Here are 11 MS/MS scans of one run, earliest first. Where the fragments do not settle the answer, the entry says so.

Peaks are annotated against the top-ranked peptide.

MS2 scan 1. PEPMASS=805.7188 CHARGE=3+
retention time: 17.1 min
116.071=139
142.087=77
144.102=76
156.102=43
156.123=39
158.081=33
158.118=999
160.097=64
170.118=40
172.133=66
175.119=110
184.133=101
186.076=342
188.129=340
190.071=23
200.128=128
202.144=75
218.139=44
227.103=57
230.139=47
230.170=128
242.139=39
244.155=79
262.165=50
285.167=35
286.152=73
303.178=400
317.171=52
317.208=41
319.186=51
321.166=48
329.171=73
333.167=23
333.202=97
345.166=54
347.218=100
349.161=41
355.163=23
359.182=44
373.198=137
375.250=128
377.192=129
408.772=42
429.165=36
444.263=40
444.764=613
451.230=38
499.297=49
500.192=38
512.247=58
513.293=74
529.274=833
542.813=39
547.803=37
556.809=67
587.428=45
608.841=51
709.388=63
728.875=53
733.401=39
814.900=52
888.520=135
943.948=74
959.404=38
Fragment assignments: y4 (529.274) | b4^2+ (444.764) | y2 (303.178) | b4 (888.520) | cleaved tag (230.170) | y1 (175.119) | b13^2+ (943.948) | b5^2+ (513.293) | y2-17 (286.152) | b6^2+ (556.809) | y4-17 (512.247) | b9^2+ (728.875) | b11^2+ (814.900) | b1 (587.428) | y8 (959.404) | b6-18^2+ (547.803) | y2-18 (285.167) | internal PEQ (355.163)
Best hit: [+229.1629]-K[+229.1629]EGDHSSQEGDE[+14.0157]DPEQR
How sure: 0.70
Runners-up: [+229.1629]-K[+229.1629]EGDHSSQEGDED[+14.0157]PEQR, probability 0.20
The doubt is over which residue is modified.
Observed mass: 2414.135 Da

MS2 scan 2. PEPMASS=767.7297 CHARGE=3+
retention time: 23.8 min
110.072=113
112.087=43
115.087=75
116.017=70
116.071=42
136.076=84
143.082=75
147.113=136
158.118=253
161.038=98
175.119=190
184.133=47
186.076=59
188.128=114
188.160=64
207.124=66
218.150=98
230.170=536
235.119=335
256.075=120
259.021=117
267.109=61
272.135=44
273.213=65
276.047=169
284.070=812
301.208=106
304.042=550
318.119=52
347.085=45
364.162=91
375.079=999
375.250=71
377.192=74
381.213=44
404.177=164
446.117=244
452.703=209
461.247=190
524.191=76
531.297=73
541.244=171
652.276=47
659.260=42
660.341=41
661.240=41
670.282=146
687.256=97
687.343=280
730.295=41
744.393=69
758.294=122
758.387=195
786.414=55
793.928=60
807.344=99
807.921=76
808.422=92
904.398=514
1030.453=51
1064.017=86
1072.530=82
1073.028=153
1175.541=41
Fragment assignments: cleaved tag (230.170) | y6 (687.343) | b10^2+ (758.387) | y4 (461.247) | y1 (175.119) | b1 (301.208) | b11^2+ 13C (808.422) | b11^2+ (807.921) | b3 (531.297) | a1 (273.213) | y7 (786.414) | b8 (1030.453) | y2-17 (272.135) | imm. R-17 (112.087) | b4 (660.341)
Best hit: [+229.1629]-ATEED[-18.0106]GSEQK[+229.1629]VPEATNR
How sure: 0.70
Runners-up: [+229.1629]-ATEEDGS[-18.0106]EQK[+229.1629]VPEATNR, probability 0.10; [+229.1629]-ATEEDGSE[-18.0106]QK[+229.1629]VPEATNR, probability 0.05
The doubt is over which residue is modified.
Observed mass: 2300.167 Da

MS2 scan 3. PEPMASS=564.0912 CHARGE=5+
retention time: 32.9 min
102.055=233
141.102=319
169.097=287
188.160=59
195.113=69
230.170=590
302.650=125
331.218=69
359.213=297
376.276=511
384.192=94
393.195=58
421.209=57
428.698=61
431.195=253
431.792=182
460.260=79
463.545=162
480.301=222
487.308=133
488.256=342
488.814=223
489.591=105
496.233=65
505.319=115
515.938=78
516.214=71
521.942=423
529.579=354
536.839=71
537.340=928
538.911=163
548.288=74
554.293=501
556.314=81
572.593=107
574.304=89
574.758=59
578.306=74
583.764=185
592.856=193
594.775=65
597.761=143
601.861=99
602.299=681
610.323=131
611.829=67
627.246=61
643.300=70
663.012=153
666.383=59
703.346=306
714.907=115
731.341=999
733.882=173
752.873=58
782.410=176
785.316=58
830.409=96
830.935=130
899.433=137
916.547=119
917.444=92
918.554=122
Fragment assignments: b4 (731.341) | y5^2+ (537.340) | b3 (602.299) | cleaved tag (230.170) | y1 (376.276) | y10^3+ (554.293) | y9^3+ (521.942) | b2 (488.256) | internal AP-28 (141.102) | a4 (703.346) | b1 (359.213) | internal AP (169.097) | imm. E (102.055) | y4^2+ (488.814) | y4-17^2+ (480.301) | y6-18^2+ (592.856) | y3^2+ (431.792) | y9^2+ (782.410) | y8^2+ (733.882) | y14^3+ (663.012) | b6-18 (899.433) | y2-18 (487.308) | y12^3+ (610.323) | y10^2+ (830.935) | y2 (505.319) | y8^3+ (489.591) | y6^2+ (601.861) | b5 (830.409) | b6 (917.444) | a3 (574.304) | a2 (460.260) | a1 (331.218) | internal PP (195.113) | internal PAPPPE[+37.9469] (627.246)
Best hit: [+229.1629]-EENEVSAPAPPPEEPNK[+229.1629]EK[+229.1629] and a calcium ion in place of two protons (+37.947 Da), position not fixed by the fragments
How sure: 0.90
Observed mass: 2815.420 Da

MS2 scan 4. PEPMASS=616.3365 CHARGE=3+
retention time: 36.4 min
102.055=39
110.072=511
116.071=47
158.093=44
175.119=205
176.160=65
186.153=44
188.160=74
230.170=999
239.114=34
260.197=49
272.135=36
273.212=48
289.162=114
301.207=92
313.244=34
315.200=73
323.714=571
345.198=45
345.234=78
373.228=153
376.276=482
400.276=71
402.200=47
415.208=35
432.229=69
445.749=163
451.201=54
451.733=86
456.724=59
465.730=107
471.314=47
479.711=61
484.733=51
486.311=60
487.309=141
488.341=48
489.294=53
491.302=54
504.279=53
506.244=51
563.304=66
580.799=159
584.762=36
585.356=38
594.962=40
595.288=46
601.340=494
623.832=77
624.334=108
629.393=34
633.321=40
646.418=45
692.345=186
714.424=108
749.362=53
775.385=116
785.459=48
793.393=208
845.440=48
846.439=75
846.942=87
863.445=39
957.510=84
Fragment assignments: cleaved tag (230.170) | y3^2+ (323.714) | b3 (601.340) | y1 (376.276) | y5^2+ (445.749) | b1 (373.228) | y9^2+ 13C (624.334) | b4 (714.424) | b7 (957.510) | a1 (345.234) | y9^2+ (623.832) | y3-17^2+ (315.200) | b2 (486.311) | b5 (785.459) | y3 (646.418) | imm. E (102.055) | y3-17 (629.393)
Best hit: [+229.1629]-E[+14.0157]LDIAGDEDNRK[+229.1629]
How sure: 0.90
Molecular formula: C72[13C]8H133N19[15N]2O28
Calculated monoisotopic mass: 1845.9838 Da
Precursor error: +2.1 ppm
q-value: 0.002
Observed mass: 1845.988 Da

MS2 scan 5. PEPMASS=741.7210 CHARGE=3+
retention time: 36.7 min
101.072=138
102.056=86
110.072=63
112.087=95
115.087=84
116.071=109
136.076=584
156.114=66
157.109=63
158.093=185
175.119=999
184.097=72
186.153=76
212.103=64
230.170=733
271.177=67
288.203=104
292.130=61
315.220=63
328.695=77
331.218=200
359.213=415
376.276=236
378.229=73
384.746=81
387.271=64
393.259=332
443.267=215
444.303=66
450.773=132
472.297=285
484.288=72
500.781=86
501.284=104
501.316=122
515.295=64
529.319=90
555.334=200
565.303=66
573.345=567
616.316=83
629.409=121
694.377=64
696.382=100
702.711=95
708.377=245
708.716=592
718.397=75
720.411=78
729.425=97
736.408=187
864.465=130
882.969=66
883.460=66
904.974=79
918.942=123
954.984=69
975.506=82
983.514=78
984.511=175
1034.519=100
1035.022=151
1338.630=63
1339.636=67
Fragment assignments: y1 (175.119) | cleaved tag (230.170) | imm. Y (136.076) | b3 (573.345) | b1 (359.213) | b2 (472.297) | y6^2+ (443.267) | a1 (331.218) | b3-18 (555.334) | b4 (736.408) | y1-17 (158.093) | imm. Q (101.072) | b5 (864.465) | b12^2+ (918.942) | y4 (501.316) | y2 (288.203) | y7^2+ 13C (501.284) | y5 (729.425) | imm. R-17 (112.087) | y7^2+ (500.781) | imm. E (102.056) | b4-18 (718.397) | y4-17 (484.288) | y2-17 (271.177) | b9 13C (1339.636) | a2 (444.303) | y8^2+ (565.303) | y3 (387.271) | b9 (1338.630) | y1-18 (157.109) | internal YQ (292.130)
Best hit: [+229.1629]-ELTYQTEEDRK[+100.0160]NVLR
How sure: 0.85
Molecular formula: C92[13C]4H156N25[15N]O34
Calculated monoisotopic mass: 2222.1382 Da
Precursor error: +1.3 ppm
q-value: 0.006
Observed mass: 2222.141 Da

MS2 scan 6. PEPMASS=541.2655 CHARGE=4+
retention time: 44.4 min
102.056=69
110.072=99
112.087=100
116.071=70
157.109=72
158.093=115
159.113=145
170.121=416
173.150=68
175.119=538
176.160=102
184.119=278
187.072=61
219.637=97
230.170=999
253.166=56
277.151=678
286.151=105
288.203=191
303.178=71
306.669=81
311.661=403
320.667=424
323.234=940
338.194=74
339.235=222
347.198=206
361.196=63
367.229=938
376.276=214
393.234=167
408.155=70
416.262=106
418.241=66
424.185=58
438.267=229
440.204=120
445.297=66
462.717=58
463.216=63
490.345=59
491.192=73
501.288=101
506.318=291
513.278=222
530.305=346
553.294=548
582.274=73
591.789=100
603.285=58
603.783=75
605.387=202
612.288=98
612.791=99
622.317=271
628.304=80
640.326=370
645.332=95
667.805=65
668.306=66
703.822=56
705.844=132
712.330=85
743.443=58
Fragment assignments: cleaved tag (230.170) | b1 (367.229) | b3^2+ (277.151) | b3 (553.294) | y1 (175.119) | b4^2+ (320.667) | b4-18^2+ (311.661) | b4 (640.326) | y4 (530.305) | b1^2+ (184.119) | b4-18 (622.317) | b2 (438.267) | a1 (339.235) | y4-17 (513.278) | y1-17 (158.093) | y3 (416.262) | y2-17 (286.151) | imm. R-17 (112.087) | imm. H (110.072) | y10^2+ 13C (612.791) | y10^2+ (612.288) | b2^2+ (219.637) | y5 (645.332) | y12^2+ (712.330) | y5-17 (628.304) | y10-18^2+ 13C (603.783) | y1-18 (157.109) | y2 (303.178) | imm. E (102.056) | y11-18^2+ 13C (668.306) | y11-18^2+ (667.805) | b5-18^2+ (361.196) | internal AD (187.072) | y10-18^2+ (603.285) | y12-17^2+ (703.822)
Best hit: [+229.1629]-HADSVAELGEQIDNLQR with a calcium ion in place of two protons (+37.947 Da); the site is not settled
How sure: 0.90
Observed mass: 2161.033 Da

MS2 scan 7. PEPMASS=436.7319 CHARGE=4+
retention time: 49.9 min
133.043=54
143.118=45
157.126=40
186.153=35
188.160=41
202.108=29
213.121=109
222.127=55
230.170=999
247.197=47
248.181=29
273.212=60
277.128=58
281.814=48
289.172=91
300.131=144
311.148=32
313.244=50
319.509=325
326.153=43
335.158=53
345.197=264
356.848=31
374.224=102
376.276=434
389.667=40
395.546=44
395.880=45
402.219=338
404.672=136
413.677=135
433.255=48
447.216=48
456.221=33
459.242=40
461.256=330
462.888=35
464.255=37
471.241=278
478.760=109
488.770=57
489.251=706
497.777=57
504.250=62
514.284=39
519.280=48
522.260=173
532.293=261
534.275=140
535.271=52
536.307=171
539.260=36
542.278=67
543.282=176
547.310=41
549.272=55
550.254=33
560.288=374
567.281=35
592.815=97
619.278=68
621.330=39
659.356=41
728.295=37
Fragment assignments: cleaved tag (230.170) | b3 (489.251) | y1 (376.276) | b4 (560.288) | b2 (402.219) | a3 (461.256) | b3-18 (471.241) | b1 (345.197) | a4 (532.293) | y7^2+ (543.282) | y2 (536.307) | y7-18^2+ (534.275) | a2 (374.224) | y8^2+ (592.815) | b4-18 (542.278) | imm. C(cam) (133.043) | y2-17 (519.280) | b5 (659.356)
Best hit: [+229.1629]-DGSAVEIVGLC[+57.0215]K[+229.1629] plus a calcium ion in place of two protons (+37.947 Da), site not determined
How sure: 0.90
Observed mass: 1742.898 Da

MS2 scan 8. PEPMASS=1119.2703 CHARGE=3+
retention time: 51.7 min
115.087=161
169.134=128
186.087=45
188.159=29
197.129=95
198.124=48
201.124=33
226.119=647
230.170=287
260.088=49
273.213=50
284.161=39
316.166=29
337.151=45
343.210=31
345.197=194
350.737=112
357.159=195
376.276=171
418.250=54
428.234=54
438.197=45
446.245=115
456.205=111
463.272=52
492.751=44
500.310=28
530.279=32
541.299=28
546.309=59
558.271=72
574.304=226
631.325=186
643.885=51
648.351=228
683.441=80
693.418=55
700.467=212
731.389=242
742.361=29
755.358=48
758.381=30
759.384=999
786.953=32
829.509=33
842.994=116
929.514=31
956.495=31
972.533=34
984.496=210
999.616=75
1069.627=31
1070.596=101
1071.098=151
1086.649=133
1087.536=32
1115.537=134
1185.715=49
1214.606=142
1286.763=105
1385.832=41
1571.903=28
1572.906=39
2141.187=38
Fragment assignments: b5 (759.384) | internal QP (226.119) | cleaved tag (230.170) | a5 (731.389) | b3 (574.304) | y4 (700.467) | b7 (984.496) | internal PQM (357.159) | b1 (345.197) | b4 (631.325) | y1 (376.276) | y19^2+ 13C (1071.098) | b9 (1214.606) | b8 (1115.537) | y8 (1086.649) | internal VP-28 (169.134) | y14^2+ (842.994) | b2 (446.245) | y4^2+ (350.737) | y10 (1286.763) | y19^2+ (1070.596) | internal VP (197.129) | y4-17 (683.441) | y7 (999.616) | a3 (546.309) | y11^2+ (693.418) | b2-18 (428.234) | a2 (418.250) | y10^2+ (643.885) | y9 (1185.715) | internal SGD (260.088) | internal QP-28 (198.124) | internal QG (186.087) | y11 (1385.832) | internal PVS (284.161) | y13 13C (1572.906) | y17^2+ (972.533) | y5 (829.509) | internal VT (201.124) | a8 (1087.536) | y8-17 (1069.627) | a7 (956.495) | b5-17 (742.361) | y13 (1571.903) | y7^2+ (500.310)
Best hit: [+229.1629]-DTQGQPQMVPVSGDLGEVTVSGLEPARK[+229.1629] as its M+2 isotope
How sure: 0.99
Molecular formula: C138[13C]8H243N37[15N]2O48S
Calculated monoisotopic mass: 3352.7702 Da
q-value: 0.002
Observed mass: 3354.789 Da (M+2 peak)

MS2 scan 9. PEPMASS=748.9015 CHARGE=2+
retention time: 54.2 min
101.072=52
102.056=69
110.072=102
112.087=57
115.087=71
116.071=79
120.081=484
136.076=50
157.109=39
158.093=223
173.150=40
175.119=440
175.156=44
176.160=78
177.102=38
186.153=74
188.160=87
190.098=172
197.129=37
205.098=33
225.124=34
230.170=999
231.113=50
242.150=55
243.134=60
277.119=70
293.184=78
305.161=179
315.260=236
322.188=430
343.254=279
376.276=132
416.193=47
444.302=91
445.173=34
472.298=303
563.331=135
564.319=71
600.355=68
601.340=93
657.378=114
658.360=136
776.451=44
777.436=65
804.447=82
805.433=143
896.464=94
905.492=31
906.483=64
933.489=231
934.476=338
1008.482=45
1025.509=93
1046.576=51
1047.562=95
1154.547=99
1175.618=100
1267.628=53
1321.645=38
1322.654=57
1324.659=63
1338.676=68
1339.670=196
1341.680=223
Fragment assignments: cleaved tag (230.170) | imm. F (120.081) | y1 (175.119) | y2 (322.188) | b6 (934.476) | b2 (472.298) | b1 (343.254) | a1 (315.260) | y1-17 (158.093) | y2-17 (305.161) | b5 (805.433) | b4 (658.360) | y4 (563.331) | b8 (1175.618) | y9 (1154.547) | b7 (1047.562) | y7 (896.464) | y8 (1025.509) | b3 (601.340) | a2 (444.302) | internal FE (277.119) | imm. E (102.056) | a5 (777.436) | a6 (906.483) | internal EL (243.134) | imm. R-17 (112.087) | internal LQ (242.150) | imm. Q (101.072) | y8-17 (1008.482) | y1-18 (157.109) | internal GF-28 (177.102) | internal EL-18 (225.124) | internal GF (205.098)
Best hit: [+229.1629]-LEQ[+0.9840]GFELQFR
How sure: 0.85
Runners-up: [+229.1629]-LEQGFELQ[+0.9840]FR, probability 0.10
The doubt is over which residue is modified.
Molecular formula: C66[13C]4H106N15[15N]O20
Calculated monoisotopic mass: 1495.7874 Da
Precursor error: +0.7 ppm
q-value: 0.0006
Observed mass: 1495.788 Da

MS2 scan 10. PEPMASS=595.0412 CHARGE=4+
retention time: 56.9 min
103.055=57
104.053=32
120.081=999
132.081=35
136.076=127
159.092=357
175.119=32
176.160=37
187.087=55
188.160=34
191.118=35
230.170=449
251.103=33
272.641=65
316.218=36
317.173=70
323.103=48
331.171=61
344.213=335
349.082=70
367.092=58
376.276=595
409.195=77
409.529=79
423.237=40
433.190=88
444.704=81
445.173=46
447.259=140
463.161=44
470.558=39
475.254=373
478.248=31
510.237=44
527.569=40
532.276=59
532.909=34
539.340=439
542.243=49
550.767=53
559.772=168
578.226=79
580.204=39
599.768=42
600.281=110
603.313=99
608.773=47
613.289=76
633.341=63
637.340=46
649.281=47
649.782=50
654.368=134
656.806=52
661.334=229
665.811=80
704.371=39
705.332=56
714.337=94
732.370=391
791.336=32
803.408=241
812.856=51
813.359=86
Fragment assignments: nothing assigned
Best hit: no confident match
Observed mass: 2376.136 Da

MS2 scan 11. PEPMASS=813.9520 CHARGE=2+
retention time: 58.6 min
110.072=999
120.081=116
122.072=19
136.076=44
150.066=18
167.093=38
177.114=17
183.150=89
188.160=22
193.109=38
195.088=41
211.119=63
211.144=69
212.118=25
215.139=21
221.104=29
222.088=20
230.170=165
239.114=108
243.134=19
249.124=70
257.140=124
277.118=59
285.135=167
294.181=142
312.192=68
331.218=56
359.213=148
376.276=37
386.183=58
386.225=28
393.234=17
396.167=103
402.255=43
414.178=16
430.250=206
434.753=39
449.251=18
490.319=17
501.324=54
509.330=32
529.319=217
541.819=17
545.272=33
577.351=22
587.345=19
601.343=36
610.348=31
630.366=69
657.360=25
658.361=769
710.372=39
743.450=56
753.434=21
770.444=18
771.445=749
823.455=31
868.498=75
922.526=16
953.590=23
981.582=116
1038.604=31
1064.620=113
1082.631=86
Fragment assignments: imm. H (110.072) | b4 (658.361) | b5 (771.445) | b3 (529.319) | b2 (430.250) | internal HF (285.135) | cleaved tag (230.170) | b1 (359.213) | internal PLT-18 (294.181) | internal HF-28 (257.140) | b7 (981.582) | imm. F (120.081) | b8-18 (1064.620) | internal TH (239.114) | internal HFE-18 (396.167) | internal LP-28 (183.150) | b8 (1082.631) | b6 (868.498) | internal FE-28 (249.124) | internal LP (211.144) | a4 (630.366) | internal PLT (312.192) | internal TH-28 (211.119) | internal FE (277.118) | internal THF (386.183) | a1 (331.218) | a5 (743.450) | a3 (501.324) | a2 (402.255) | b9-18^2+ (601.343) | y4 (545.272) | b9^2+ (610.348) | internal TH-18 (221.104) | a7 (953.590) | b5-18 (753.434) | internal LT (215.139) | y2-18 (243.134) | internal PLTH (449.251) | internal HFE (414.178)
Best hit: [+229.1629]-EAVELPLTHFEL
How sure: 0.99
Molecular formula: C73[13C]4H120N15[15N]O22
Calculated monoisotopic mass: 1625.8868 Da
Precursor error: +1.6 ppm
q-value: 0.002
Observed mass: 1625.889 Da
Termini: one end was not made by the enzyme

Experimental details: The origin of the sample is Mus musculus. Recorded for this sample: strain: C57BL/6 background; material: tibialis anterior muscle; health: mixed: healthy and Duchenne muscular dystrophy models; time: 16 weeks of age; multiplexed genotypes: wild type, mdx, mdx52 (3 mice each); fraction: IEF fraction 31. The digesting enzyme was trypsin. Fragmentation was carried out by HCD, with Q Exactive as the instrument.